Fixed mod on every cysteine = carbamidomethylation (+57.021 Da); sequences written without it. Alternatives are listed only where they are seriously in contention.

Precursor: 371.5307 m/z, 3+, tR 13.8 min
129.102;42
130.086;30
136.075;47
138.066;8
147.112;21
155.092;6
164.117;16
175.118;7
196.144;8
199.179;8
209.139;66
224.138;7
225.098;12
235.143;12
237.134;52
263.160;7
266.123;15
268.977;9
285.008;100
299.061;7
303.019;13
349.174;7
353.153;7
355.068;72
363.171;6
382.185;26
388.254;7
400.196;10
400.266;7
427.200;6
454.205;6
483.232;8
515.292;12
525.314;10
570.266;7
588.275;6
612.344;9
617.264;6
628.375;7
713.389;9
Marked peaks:
y1-18 129.102
y1-17 130.086
immonium Y 136.075
y1 147.112
a2 209.139
SH internal 225.098
b2 237.134
y4(2+) 263.160
HQ internal 266.123
SHQ internal 353.153
b6(2+) 363.171
b3-18 382.185
y3 388.254
b3 400.196
b7(2+) 427.200
TSHQ internal 454.205
b4-18 483.232
y4 525.314
b5-18 570.266
b5 588.275
y5 612.344
y6 713.389
Top candidate: HVYTSHQLK
Match probability: 99%
Modified residues: none
Error: -6.4 ppm
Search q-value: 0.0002
Observed mass: 1111.570 Da
Order not fixed by the main ion series: H1-V2

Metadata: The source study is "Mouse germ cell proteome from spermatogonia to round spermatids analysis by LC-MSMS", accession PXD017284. Sample species: Mus musculus. The protease used was trypsin. The measurements used Q Exactive HF as the mass spectrometer and HCD for fragmentation.